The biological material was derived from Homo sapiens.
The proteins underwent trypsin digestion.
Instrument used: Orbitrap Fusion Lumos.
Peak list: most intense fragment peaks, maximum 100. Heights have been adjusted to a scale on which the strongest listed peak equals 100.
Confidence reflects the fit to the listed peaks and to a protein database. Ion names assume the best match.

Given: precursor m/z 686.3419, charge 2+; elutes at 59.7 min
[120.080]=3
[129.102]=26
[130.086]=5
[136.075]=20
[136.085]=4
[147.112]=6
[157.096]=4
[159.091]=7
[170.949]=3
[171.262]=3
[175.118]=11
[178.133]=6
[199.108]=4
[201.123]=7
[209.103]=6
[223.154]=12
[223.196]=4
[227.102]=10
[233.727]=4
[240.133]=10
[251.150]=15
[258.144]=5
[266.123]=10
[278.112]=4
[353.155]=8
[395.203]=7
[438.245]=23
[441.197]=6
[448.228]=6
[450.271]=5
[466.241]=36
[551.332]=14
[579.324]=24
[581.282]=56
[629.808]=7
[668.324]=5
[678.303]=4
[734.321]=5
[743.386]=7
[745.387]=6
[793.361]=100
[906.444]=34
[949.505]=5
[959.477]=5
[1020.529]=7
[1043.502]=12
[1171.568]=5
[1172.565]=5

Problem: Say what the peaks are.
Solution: imm. Y (136.075); imm. W (159.091); y1 (175.118); b2 (201.123); internal AH (209.103); internal HL-CO (223.154); b3-H2O (240.133); internal HL (251.150); b3 (258.144); internal GAH (266.123); internal SGAH (353.155); y3 (395.203); a5 (438.245); b5-H2O (448.228); b5 (466.241); a6 (551.332); b6 (579.324); y4 (581.282); y5-H2O (678.303); y6 (793.361); y7 (906.444); b9-H2O (959.477); y8 (1043.502); y10 (1171.568); y10 13C (1172.565)

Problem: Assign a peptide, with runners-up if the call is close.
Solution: LSGAHLPDWGYR
Confidence in the match: 0.99

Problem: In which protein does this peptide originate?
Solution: Protein O-mannosyl-transferase 1 (POMT1, Q9Y6A1), residues 478 to 489.

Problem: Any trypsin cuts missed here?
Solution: None.

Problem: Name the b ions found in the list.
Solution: b2, b3, b5 and b6.

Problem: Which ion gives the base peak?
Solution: At m/z 793.361 the ion is y6, which denotes the last 6 residues (PDWGYR), charge 1+.